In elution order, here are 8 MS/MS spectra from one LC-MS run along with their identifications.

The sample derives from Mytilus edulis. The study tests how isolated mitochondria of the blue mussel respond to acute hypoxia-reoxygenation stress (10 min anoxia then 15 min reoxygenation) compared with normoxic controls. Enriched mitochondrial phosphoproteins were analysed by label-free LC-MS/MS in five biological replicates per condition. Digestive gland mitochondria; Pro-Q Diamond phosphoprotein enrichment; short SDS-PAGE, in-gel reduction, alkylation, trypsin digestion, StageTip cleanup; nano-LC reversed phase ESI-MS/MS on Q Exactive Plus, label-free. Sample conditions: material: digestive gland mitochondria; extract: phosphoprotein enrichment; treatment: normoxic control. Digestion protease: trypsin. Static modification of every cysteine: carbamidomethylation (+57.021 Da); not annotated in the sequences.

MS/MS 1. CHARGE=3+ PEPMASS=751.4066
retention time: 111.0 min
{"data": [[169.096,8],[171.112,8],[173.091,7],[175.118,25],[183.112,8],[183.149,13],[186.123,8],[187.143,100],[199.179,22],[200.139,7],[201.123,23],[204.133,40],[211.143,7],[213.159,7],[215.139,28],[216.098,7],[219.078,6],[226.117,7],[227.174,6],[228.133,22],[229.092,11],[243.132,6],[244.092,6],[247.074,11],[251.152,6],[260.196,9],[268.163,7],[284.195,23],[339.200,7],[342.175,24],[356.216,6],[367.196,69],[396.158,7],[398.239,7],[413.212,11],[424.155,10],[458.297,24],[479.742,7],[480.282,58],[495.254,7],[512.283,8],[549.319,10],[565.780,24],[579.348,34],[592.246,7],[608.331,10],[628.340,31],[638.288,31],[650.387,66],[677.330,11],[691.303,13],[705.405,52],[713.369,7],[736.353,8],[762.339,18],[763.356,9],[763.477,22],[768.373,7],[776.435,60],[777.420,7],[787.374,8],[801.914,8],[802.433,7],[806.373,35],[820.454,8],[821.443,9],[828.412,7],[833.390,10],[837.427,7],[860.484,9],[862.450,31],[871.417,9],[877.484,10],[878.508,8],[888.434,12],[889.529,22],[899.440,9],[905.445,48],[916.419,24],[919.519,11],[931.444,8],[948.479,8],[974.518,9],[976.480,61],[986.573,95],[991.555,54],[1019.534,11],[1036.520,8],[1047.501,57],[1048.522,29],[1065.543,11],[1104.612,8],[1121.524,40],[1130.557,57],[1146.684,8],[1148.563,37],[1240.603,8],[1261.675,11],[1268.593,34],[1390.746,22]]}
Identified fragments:
- a2, 187.14
- y3, 367.20
- y6, 650.39
- b10, 976.48
- y4, 480.28
- b12-18, 1130.56
- y9, 991.56
- b9, 905.45
- y2, 204.13
- b12, 1148.56
- b8, 806.37
- y5, 579.35
- b6, 638.29
- b2, 215.14
- int(LNN), 342.18
- b12-18^2+, 565.78
- int(LAV), 284.20
- y7, 763.48
- int(LN), 228.13
- int(NN), 229.09
- int(NNLA), 413.21
- y20^2+, 1019.53
- int(GNDH), 424.16
- y9-17, 974.52
- y8-17, 860.48
- b16^2+, 801.91
- int(PA), 169.10
- y2-18, 186.12
- int(LG), 171.11
- int(LN-28), 200.14
- int(AT), 173.09
- int(PAV), 268.16
- int(PAVA), 339.20
- b10-18^2+, 479.74
- int(NLAV), 398.24
- b17^2+, 837.43
- int(VL), 213.16
Match: TLGNDHPAVAATLNNLAVLYGK
Estimated probability: 0.99
Lower-ranked matches: -
Explained intensity: 50%
Cleavages seen: 13 of 21
Precursor neutral mass: 2251.198 Da

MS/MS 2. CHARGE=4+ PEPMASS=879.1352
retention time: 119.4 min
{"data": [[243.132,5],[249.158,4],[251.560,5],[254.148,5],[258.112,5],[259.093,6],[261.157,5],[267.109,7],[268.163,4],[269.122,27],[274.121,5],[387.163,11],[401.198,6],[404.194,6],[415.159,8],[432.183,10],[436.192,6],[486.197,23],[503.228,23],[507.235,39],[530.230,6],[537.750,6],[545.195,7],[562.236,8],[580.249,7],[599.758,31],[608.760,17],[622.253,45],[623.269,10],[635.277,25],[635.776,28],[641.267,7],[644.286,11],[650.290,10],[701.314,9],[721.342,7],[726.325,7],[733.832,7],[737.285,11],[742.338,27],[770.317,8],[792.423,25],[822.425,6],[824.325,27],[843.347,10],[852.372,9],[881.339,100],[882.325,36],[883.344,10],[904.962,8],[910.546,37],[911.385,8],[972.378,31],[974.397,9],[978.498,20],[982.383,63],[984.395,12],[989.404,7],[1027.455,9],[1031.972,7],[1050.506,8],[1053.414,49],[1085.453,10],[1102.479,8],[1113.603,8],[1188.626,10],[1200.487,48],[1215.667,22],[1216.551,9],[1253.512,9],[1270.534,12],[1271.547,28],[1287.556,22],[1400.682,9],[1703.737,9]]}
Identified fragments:
- y8, 881.34
- y9, 982.38
- y10, 1053.41
- y11, 1200.49
- y5, 622.25
- y4, 507.24
- b9-17, 972.38
- b11-18^2+, 599.76
- y12, 1271.55
- b12-17^2+, 635.78
- b14-18^2+, 742.34
- int(PNG), 269.12
- y7, 824.33
- b12-18^2+, 635.28
- b5-18, 503.23
- b9-18^2+, 486.20
- b12, 1287.56
- b11^2+, 608.76
- b12-17, 1270.53
- y6, 737.29
- b12^2+, 644.29
- y16-17^2+, 843.35
- int(PNGYAF), 650.29
- b10-17, 1085.45
- int(PNGY), 432.18
- y12-18, 1253.51
- b10, 1102.48
- b7-17, 770.32
- b9, 989.40
- b6-17, 641.27
- int(HE), 267.11
- b19-17^2+, 1031.97
- y3, 436.19
Match: QTFSGHESDINAITYFPNGYAFATGSDDATCR
Estimated probability: 0.90
Lower-ranked matches: -
Explained intensity: 66%
Cleavages seen: 14 of 31
Precursor neutral mass: 3512.512 Da

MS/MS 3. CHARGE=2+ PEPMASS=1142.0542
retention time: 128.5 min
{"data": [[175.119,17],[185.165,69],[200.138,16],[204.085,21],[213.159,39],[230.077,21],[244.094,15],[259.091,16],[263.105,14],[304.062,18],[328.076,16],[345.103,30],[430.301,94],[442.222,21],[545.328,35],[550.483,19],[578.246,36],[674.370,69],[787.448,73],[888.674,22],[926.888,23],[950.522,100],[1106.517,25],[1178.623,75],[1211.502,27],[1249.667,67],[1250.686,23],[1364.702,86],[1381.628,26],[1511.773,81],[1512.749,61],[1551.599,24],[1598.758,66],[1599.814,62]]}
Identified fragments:
- y8, 950.52
- y4, 430.30
- y12, 1364.70
- y13, 1511.77
- y10, 1178.62
- y7, 787.45
- a2, 185.17
- y6, 674.37
- y11, 1249.67
- b2, 213.16
- y5, 545.33
- int(NDD), 345.10
- int(ND), 230.08
- b4, 442.22
- int(DQ), 244.09
Match: IVNDDQSFDADIYIEDGIIK
Estimated probability: 0.99
Lower-ranked matches: -
Explained intensity: 62%
Cleavages seen: 11 of 19
Precursor neutral mass: 2282.094 Da

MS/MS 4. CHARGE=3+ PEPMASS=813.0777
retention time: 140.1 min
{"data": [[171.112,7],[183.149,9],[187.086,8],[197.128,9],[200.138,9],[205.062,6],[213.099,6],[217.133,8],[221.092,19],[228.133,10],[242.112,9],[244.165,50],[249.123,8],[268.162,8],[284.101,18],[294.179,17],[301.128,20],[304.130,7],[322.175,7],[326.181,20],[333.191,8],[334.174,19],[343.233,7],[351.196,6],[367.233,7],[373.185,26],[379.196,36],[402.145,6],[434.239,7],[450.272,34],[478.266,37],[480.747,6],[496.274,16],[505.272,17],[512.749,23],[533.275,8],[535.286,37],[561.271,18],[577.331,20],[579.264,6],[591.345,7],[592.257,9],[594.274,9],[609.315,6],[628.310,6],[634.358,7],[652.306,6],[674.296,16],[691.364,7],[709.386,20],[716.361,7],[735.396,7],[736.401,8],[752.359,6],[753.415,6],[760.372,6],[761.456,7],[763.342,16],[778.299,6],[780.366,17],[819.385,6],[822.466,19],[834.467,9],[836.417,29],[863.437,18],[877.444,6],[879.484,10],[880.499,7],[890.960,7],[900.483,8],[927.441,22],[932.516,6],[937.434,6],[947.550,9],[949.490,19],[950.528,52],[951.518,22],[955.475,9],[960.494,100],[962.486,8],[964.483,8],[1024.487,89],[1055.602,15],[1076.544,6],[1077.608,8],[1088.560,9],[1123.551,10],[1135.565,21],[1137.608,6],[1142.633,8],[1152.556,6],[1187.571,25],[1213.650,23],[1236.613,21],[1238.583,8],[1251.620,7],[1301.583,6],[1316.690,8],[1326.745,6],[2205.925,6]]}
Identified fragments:
- y8-64, 960.49
- y8, 1024.49
- b11, 950.53
- b5-18, 478.27
- b4-18, 379.20
- int(PFQ), 373.19
- y9, 1187.57
- y8^2+, 512.75
- y7, 927.44
- b6-18, 577.33
- b8, 709.39
- b9, 822.47
- y7-64, 863.44
- y6, 780.37
- y4, 505.27
- y6-17, 763.34
- b5, 496.27
- b10, 879.48
- int(GGI), 228.13
- y9-64, 1123.55
- y9^2+, 594.27
- int(PLG), 268.16
- y2, 333.19
- y3, 434.24
- b3-18, 322.18
- b8-18, 691.36
- b7-18, 634.36
- int(PLGV), 367.23
- y10, 1301.58
- y5, 652.31
- y8-64^2+, 480.75
- b11-18, 932.52
Match: EPLGVVGGIGAWNYPFQM[Oxidation]ATWK
Estimated probability: 0.90
Lower-ranked matches: -
Explained intensity: 46%
Cleavages seen: 14 of 21
Precursor neutral mass: 2436.211 Da

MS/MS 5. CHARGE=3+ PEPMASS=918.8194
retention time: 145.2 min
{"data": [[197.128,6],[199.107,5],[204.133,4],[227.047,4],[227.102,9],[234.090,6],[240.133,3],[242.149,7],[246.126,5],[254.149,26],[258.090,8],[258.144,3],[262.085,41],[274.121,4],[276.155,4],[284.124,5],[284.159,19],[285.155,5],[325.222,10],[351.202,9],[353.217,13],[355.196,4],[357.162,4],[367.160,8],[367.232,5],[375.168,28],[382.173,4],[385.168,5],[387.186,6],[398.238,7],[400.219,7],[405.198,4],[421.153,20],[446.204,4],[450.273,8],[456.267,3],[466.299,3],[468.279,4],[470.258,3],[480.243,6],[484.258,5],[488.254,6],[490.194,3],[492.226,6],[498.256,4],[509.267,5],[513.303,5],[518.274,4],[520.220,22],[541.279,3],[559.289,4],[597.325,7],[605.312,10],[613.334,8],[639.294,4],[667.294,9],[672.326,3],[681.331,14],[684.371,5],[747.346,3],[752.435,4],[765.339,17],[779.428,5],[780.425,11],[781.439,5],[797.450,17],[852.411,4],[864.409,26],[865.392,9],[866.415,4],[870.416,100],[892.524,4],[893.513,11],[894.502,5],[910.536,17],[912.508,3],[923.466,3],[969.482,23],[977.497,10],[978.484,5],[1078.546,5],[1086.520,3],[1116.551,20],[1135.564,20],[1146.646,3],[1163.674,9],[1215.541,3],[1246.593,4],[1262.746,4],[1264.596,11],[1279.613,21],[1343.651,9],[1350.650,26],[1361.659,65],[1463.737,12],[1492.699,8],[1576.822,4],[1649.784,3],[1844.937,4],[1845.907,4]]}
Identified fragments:
- y12, 1361.66
- b3-18, 254.15
- y7, 864.41
- y10, 1135.56
- b9, 910.54
- y6, 765.34
- b8, 797.45
- y12^2+, 681.33
- int(PVGV), 353.22
- b8-17, 780.43
- b9-17, 893.51
- y11, 1264.60
- y5, 605.31
- y8, 977.50
- b12, 1163.67
- y12-18, 1343.65
- y13, 1492.70
- int(PEGTIV), 597.33
- b4, 400.22
- int(IGNI), 398.24
- y8-18^2+, 480.24
- y3-18, 387.19
- int(PEG), 284.12
- int(IGN), 285.16
- y9, 1078.55
- int(PVGVM), 484.26
- b7, 684.37
- int(PEGT), 385.17
- int(LPVG), 367.23
- b5, 513.30
- y4, 518.27
- y11-18, 1246.59
- b9-18, 892.52
- y2, 276.16
- b13, 1262.75
- int(PEGTI), 498.26
- y3, 405.20
- y12-18^2+, 672.33
- b12-17, 1146.65
- y2-18, 258.14
- int(CSLE), 490.19
Match: ASLQIGNILPVGVMPEGTIVCSLEEK
Estimated probability: 0.99
Lower-ranked matches: -
Explained intensity: 41%
Cleavages seen: 18 of 25
Precursor neutral mass: 2753.436 Da

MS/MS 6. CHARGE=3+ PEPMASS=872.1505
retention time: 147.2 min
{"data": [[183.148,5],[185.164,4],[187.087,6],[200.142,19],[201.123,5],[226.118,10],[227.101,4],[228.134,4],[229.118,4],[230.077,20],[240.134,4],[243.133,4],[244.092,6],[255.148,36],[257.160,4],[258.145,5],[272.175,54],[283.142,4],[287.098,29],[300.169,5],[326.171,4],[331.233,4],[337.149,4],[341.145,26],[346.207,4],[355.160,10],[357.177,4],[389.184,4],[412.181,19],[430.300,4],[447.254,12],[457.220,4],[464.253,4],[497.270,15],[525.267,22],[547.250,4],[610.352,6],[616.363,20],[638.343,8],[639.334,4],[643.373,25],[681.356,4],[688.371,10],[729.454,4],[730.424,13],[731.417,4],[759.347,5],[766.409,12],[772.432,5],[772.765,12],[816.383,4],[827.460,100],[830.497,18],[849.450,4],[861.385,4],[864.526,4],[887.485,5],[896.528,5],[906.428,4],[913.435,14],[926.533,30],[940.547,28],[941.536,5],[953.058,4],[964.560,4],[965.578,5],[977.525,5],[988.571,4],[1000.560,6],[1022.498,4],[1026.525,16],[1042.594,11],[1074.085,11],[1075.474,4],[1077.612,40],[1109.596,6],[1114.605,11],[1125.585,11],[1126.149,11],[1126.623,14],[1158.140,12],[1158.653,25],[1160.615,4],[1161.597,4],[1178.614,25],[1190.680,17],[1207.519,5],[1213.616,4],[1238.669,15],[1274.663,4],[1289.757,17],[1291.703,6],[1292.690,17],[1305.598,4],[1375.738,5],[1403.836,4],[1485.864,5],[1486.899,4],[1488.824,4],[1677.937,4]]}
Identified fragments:
- y8, 827.46
- a2, 272.18
- y10, 1077.61
- y9, 940.55
- int(PAGD), 341.15
- y6, 643.37
- int(PAGDAL), 525.27
- int(PAGDA), 412.18
- y11, 1190.68
- y12, 1289.76
- int(PVTAQ), 497.27
- b21-17^2+, 1126.62
- y22^2+, 1158.14
- y4, 447.25
- y22^3+ M+1, 772.77
- y20^2+, 1074.09
- int(PAG), 226.12
- int(AGD), 244.09
- y21^2+, 1109.60
- b2, 300.17
- y2-17, 258.15
- y22^3+, 772.43
- b18-18^2+, 977.53
- y16-17^2+, 887.49
- int(GDAL), 357.18
- y3, 346.21
- y15, 1677.94
- y2-18, 257.16
- int(LQM[Oxidation]), 389.18
Match: WLPAGDALLQM[Oxidation]IVIHLPSPVTAQK
Estimated probability: 0.99
Lower-ranked matches: -
Explained intensity: 45%
Cleavages seen: 12 of 23
Precursor neutral mass: 2613.430 Da

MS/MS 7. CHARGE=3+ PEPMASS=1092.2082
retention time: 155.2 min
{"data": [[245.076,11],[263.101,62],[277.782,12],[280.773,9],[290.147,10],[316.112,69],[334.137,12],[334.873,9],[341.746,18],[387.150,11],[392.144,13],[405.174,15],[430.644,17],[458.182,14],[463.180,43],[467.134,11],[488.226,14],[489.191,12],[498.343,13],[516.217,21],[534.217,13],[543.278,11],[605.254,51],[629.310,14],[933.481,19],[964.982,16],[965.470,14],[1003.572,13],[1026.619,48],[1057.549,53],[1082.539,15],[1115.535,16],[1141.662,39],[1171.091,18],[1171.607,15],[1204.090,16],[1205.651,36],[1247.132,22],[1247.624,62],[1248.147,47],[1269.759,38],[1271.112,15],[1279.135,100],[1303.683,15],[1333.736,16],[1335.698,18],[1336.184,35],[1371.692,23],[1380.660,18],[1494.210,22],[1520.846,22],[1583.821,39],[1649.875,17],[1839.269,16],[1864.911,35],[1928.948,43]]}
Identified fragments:
- y22^2+, 1279.14
- int(DEA), 316.11
- y22-64^2+ M+1, 1247.62
- b6, 605.25
- int(AFDE), 463.18
- y16, 1928.95
- y13, 1583.82
- y10, 1205.65
- b27^2+, 1494.21
- y22-64^2+, 1247.13
- b5-18, 516.22
- y20^2+, 1171.09
- y23^2+, 1335.70
- y16^2+, 964.98
- y11, 1333.74
- b4, 405.17
- y23-64^2+, 1303.68
- int(FDE), 392.14
- b5, 534.22
- int(AFD), 334.14
- b3, 290.15
Match: AAFDEAISELDALSEESYKDSTLIM[Oxidation]QLLR
Estimated probability: 0.90
Lower-ranked matches: -
Explained intensity: 47%
Cleavages seen: 11 of 28
Precursor neutral mass: 3273.603 Da

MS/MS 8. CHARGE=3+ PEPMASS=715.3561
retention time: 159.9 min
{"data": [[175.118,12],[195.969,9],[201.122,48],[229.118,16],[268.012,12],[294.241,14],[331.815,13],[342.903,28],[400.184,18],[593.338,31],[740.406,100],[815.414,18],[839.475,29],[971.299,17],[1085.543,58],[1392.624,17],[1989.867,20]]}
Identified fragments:
- y6, 740.41
- y9, 1085.54
- a2, 201.12
- y5, 593.34
- y7, 839.48
- int(GVDQ), 400.18
- b2, 229.12
- y1, 175.12
Match: DLQFGVDQGVDMVFASFIR
Estimated probability: 0.90
Lower-ranked matches: -
Explained intensity: 68%
Cleavages seen: 6 of 18
Precursor neutral mass: 2143.046 Da